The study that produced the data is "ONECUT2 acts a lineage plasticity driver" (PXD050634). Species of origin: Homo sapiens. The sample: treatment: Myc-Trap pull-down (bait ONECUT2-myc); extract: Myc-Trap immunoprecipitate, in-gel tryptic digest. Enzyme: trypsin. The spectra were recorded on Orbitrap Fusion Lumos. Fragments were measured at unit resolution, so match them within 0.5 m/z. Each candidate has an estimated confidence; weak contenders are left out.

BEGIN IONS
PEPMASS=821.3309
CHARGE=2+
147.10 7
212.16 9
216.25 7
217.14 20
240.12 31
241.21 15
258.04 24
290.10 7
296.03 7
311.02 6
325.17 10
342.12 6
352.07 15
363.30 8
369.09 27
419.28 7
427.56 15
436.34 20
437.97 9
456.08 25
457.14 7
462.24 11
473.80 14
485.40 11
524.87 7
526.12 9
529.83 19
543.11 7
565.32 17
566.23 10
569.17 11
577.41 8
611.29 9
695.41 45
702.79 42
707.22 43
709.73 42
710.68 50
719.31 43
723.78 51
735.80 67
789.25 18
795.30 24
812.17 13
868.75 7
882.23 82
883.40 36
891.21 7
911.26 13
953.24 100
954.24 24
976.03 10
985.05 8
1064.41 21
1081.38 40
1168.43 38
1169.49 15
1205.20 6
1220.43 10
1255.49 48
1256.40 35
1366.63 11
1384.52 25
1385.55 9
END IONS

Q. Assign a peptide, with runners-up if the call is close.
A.
#1 EQESSQASTEEC(+57.02)EK [99%]

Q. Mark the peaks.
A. {"147.10": "y1", "240.12": "b2-18", "258.04": "b2", "369.09": "b3-18", "436.34": "y3", "456.08": "b4-18", "543.11": "b5-18", "565.32": "y4", "795.30": "y6", "812.17": "prec-18^2+", "882.23": "y7", "883.40": "y7 isotope", "953.24": "y8", "954.24": "y8 isotope", "1064.41": "y9-17", "1081.38": "y9", "1168.43": "y10", "1169.49": "y10 isotope", "1255.49": "y11", "1256.40": "y11 isotope", "1384.52": "y12", "1385.55": "y12 isotope"}

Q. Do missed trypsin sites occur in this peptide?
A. No.

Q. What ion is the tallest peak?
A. The m/z 953.24 peak is y8, meaning the last 8 residues (ASTEECEK), charge 1+.